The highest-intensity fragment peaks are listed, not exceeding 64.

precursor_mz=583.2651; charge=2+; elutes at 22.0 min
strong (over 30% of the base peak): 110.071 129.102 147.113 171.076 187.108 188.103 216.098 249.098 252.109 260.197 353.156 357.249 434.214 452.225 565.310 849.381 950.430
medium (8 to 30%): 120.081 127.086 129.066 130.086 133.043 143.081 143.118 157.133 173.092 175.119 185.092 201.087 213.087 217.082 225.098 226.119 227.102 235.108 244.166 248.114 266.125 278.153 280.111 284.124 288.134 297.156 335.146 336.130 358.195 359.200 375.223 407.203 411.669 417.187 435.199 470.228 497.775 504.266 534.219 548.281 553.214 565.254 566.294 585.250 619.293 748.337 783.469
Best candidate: NTTTEDEDLK
Match probability: 99%
Modifications: none
Elemental formula: C46H76N12O23
Calculated monoisotopic mass: 1164.5146 Da
Precursor mass error: +0.9 ppm
Backbone bonds with an ion: 8 of 9
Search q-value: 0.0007
Neutral mass: 1164.516 Da
Order not fixed by the main ion series: N1-T2
Assignments: 129.102: y1-18, 130.086: y1-17, 147.113: y1, 188.103: a2, 216.098: b2, 260.197: y2, 358.195: y3-17, 375.223: y3, 504.266: y4, 619.293: y5, 748.337: y6, 849.381: y7, 950.430: y8

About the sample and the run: The specimen is from Bos taurus. Limited proteolysis coupled to mass spectrometry (LiP-MS) was used to map structural changes in the rod cyclic nucleotide-gated channel when it binds calmodulin, directly in native bovine rod outer segment membranes. Membrane suspensions were incubated with increasing amounts of calmodulin (0-3 ug) and briefly digested with proteinase K (LiP), or mock-treated with water as trypsin-only controls, in quadruplicates. Protein cleavage by trypsin. MS instrument: Orbitrap Exploris 480 | fragmentation: HCD.